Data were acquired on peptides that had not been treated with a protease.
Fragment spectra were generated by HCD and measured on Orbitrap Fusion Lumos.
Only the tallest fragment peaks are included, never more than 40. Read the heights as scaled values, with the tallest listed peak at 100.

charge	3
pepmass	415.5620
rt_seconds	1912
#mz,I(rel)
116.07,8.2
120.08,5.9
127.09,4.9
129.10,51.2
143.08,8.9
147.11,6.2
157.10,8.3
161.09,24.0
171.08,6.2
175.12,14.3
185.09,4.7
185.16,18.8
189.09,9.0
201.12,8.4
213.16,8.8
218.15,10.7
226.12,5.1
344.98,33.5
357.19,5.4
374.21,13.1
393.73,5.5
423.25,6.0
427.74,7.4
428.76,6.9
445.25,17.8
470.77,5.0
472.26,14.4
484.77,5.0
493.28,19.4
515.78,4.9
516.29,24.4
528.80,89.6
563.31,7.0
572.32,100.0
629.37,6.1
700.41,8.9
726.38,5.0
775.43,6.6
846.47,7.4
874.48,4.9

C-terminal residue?
Arginine (R)

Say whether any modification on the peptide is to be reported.
No, none.

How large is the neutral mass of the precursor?
Neutral mass = 3 × (m/z − 1.00728) = 1243.664 Da.

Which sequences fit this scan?
TSAERALAAAQR (99%)

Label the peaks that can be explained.
175.12 (y1+), 374.21 (y3+), 445.25 (y4+), 516.29 (y5+), 629.37 (y6+), 700.41 (y7+), 428.76 (y8++), 493.28 (y9++), 528.80 (y10++), 572.32 (y11++), 189.09 (b2+), 357.19 (y3-NH3+), 484.77 (y9-NH3++), 563.31 (y11-H2O++), 171.08 (b2-H2O+), 161.09 (a2+), 143.08 (internal AA)